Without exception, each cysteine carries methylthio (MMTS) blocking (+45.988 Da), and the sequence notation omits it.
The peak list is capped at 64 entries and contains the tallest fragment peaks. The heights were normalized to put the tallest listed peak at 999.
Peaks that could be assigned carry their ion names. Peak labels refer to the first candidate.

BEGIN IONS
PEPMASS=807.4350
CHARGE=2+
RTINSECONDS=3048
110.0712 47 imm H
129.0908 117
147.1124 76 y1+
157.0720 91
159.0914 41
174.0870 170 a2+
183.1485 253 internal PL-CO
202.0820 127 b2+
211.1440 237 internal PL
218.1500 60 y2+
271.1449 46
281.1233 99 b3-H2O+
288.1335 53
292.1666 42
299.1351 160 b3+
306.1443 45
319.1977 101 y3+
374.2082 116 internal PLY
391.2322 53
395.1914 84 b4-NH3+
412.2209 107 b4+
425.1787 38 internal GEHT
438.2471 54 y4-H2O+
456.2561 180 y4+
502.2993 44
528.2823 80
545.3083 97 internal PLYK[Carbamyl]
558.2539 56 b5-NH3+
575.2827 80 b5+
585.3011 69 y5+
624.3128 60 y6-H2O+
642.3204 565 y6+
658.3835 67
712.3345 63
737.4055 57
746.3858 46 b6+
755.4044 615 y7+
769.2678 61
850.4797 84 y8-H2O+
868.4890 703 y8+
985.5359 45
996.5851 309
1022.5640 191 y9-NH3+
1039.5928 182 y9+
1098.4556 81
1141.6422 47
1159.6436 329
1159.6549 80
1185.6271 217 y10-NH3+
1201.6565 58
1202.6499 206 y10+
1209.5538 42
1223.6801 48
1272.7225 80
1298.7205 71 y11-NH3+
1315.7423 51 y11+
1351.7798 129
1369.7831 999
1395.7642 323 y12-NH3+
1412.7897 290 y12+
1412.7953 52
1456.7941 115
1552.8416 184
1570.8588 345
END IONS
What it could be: {"NSPLYK[Carbamyl]IIGEHTAK": "probable, 90%"}
PTMs: carbamylation on K6 | Chemical formula: C72H116N20O22 | Share of listed intensity explained: 60% | Observed mass: 1612.855 Da | Residues whose order the peaks leave open: N1-S2

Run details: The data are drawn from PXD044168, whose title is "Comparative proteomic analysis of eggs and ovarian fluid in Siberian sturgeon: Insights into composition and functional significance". This one is from Acipenser baerii. Peptides were generated by digestion with trypsin. Mass spectrometer: Orbitrap Exploris 480.